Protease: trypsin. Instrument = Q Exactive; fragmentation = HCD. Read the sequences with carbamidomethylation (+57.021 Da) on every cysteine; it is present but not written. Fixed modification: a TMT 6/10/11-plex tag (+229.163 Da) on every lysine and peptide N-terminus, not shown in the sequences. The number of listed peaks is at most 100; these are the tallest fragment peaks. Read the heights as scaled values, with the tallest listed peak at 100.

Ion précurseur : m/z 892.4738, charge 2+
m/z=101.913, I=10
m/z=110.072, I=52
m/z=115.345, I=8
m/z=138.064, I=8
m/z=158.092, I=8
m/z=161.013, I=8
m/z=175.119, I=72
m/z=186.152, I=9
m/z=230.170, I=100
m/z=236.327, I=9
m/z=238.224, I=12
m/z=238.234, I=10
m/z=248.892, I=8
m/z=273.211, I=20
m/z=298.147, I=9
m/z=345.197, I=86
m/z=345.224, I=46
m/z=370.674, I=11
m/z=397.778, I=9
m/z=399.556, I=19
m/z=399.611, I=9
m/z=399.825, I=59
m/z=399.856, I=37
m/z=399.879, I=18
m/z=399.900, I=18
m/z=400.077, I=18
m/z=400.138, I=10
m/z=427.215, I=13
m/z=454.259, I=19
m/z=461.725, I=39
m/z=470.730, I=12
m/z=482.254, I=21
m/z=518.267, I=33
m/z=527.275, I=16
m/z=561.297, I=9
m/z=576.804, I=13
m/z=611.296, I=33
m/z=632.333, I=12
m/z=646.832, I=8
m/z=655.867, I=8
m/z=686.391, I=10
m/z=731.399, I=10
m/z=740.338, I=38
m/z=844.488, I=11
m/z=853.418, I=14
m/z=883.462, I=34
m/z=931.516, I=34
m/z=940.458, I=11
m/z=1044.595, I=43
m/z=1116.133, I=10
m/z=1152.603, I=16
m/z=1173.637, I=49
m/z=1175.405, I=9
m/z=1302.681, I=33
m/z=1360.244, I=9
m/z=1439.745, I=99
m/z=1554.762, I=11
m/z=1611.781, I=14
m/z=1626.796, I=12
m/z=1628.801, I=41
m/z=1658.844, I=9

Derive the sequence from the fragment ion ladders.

Precursor m/z = 892.4738, charge = 2+, neutral mass = 1782.933 Da.

y ladder from the C-terminus, baseline water + proton = 19.018:
y1 175.119: +156.101 = R
y3 345.224: +170.105 = a gap that fits A + V, or G + L/I (order open)
y5 561.297: +216.073 = a gap that fits D + T, or E + S (order open)
y6 632.333: +71.036 = A
y7 731.399: +99.066 = V
y8 844.488: +113.089 = L/I
y9 931.516: +87.028 = S
y10 1044.595: +113.079 = L/I
y11 1173.637: +129.042 = E
y12 1302.681: +129.044 = E
Delta mass, final y ion to intact peptide (MH+): 481.26 = a gap that fits D + H, after taking off the terminal +229.16 (order open)

The b ladder begins at 1.007 (a proton) and is read from the N-terminus:
b1 345.197: +344.190 = D with the terminal +229.16
b2 482.254: +137.057 = H
b3 611.296: +129.042 = E
b4 740.338: +129.042 = E
b5 853.418: +113.080 = L/I
b6 940.458: +87.040 = S
b8 1152.603: +212.145 = a gap that fits L/I + V (order open)

So far the sequence reads DHEELSLVA{216.073}{170.105}R, with masses in place of the unread parts. L stands for leucine or isoleucine, which have the same mass.

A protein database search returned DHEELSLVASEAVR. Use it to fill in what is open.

216.073 Da is SE, whose residues add up to 216.075.
170.105 Da is AV, whose residues add up to 170.106.
Peptide mass: 1782.931 Da (calculated).

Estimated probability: 99%
Assigned peaks: 110.072 (immonium H), 158.092 (y1-NH3), 175.119 (y1), 230.170 (intact tag), 345.197 (b1), 345.224 (y3), 454.259 (a2), 482.254 (b2), 518.267 (b7-H2O²⁺), 527.275 (b7²⁺), 561.297 (y5), 576.804 (b8²⁺), 611.296 (b3), 632.333 (y6), 646.832 (b10-H2O²⁺), 731.399 (y7), 740.338 (b4), 844.488 (y8), 853.418 (b5), 883.462 (precursor-H2O²⁺), 931.516 (y9), 940.458 (b6), 1044.595 (y10), 1152.603 (b8), 1173.637 (y11), 1302.681 (y12)